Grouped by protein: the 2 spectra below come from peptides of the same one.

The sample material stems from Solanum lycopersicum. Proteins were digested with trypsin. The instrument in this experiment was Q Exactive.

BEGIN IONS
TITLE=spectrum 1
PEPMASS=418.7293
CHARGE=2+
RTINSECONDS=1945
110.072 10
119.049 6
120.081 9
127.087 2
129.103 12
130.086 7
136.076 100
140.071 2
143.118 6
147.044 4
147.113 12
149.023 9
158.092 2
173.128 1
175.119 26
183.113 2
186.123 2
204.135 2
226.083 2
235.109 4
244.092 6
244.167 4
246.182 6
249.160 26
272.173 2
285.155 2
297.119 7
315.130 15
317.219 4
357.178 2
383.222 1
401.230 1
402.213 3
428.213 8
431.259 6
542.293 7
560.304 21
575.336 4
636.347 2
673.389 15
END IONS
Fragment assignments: y1-H2O 129.103, y1-NH3 130.086, imm(Y) 136.076, y1 147.113, internal EN-H2O 226.083, internal EN 244.092, y2 246.182, a2 249.160, internal NAV 285.155, internal ENA-H2O 297.119, internal ENA 315.130, y3 317.219, internal LEN 357.178, internal LENA 428.213, y4 431.259, y5-H2O 542.293, y5 560.304, y6 673.389
Top candidate: YLENAVK (99%)

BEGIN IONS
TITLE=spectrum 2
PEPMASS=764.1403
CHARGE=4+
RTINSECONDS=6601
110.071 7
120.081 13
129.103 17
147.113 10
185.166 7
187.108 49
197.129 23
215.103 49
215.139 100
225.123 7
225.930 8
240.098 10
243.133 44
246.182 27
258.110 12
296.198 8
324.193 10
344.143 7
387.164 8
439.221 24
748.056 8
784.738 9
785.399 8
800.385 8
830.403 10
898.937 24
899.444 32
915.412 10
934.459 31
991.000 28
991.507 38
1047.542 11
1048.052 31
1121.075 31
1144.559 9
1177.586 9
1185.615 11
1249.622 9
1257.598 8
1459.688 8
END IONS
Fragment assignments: imm(H) 110.071, imm(F) 120.081, y1-H2O 129.103, y1 147.113, internal VD-CO 187.108, internal VD 215.103, a2 215.139, b2-H2O 225.123, internal EQ-H2O 240.098, b2 243.133, y2 246.182, internal EQ 258.110, b3-H2O 324.193, internal DVE 344.143, b4-H2O 439.221, y6 800.385, y14^2 830.403, y15^2 898.937, y15^2 iso1 899.444, y7 915.412, y16^2 934.459, y17^2 991.000, y17^2 iso1 991.507, y18^2 1047.542, y19^2 1121.075, y9 1144.559, y21^2 1249.622, y12 1459.688
Top candidate: ELVDVEQFLLAHSLSDLTKDDFYEVK (99%)

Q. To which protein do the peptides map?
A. Carbamoyl phosphate synthase arginine-specific large chain, chloroplastic (A0A3Q7H3D4).

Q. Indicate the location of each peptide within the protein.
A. ELVDVEQFLLAHSLSDLTKDDFYEVK (556-581), YLENAVK (837-843).

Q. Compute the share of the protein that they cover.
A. Together they cover 33 out of 1192 residues (3%).